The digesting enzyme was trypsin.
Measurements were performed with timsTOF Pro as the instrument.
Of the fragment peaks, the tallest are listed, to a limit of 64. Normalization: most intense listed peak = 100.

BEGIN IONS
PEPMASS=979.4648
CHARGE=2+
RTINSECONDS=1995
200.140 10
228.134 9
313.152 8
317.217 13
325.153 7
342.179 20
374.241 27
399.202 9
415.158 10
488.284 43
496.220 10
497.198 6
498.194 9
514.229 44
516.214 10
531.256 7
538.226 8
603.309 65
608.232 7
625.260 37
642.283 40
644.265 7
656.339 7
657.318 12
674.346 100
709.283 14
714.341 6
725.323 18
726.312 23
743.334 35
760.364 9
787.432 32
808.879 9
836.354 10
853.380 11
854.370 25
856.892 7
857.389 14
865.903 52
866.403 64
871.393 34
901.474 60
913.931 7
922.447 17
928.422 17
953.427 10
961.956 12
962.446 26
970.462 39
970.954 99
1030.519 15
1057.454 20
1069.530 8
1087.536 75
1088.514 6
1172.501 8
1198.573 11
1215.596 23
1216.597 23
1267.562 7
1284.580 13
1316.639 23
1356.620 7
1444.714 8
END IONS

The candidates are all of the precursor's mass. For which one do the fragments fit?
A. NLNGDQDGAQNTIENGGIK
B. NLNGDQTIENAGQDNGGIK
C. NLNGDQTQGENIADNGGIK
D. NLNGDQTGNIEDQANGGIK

Select C (NLNGDQTQGENIADNGGIK).

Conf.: 99%
Explained peaks:
m/z 674.346: y7
m/z 970.954: prec-NH3^2
m/z 1087.536: y11
m/z 603.309: y6
m/z 866.403: y17^2 isotope
m/z 901.474: y9
m/z 865.903: y17^2
m/z 514.229: b5
m/z 488.284: y5
m/z 642.283: b6
m/z 970.462: prec-H2O^2
m/z 625.260: b6-NH3
m/z 743.334: b7
m/z 871.393: b8
m/z 787.432: y8
m/z 374.241: y4
m/z 854.370: b8-NH3
m/z 726.312: b7-NH3
m/z 1316.639: y13
m/z 1216.597: y12 isotope
m/z 1215.596: y12
m/z 1057.454: b10
m/z 342.179: b3
m/z 725.323: b7-H2O
m/z 922.447: y18^2
m/z 928.422: b9
m/z 1030.519: y10
m/z 857.389: y17-NH3^2
m/z 1284.580: b12
m/z 317.217: y3
m/z 657.318: y7-NH3
m/z 1198.573: y12-NH3
m/z 853.380: b8-H2O
m/z 200.140: a2
m/z 415.158: internal NGDQ
m/z 496.220: b5-H2O
m/z 399.202: b4
m/z 228.134: b2
m/z 808.879: y16^2
m/z 1069.530: y11-H2O
m/z 1444.714: y14
m/z 1267.562: b12-NH3
m/z 325.153: b3-NH3
m/z 856.892: y17-H2O^2
m/z 656.339: y7-H2O
m/z 913.931: y18-NH3^2
m/z 497.198: b5-NH3
m/z 714.341: y14-NH3^2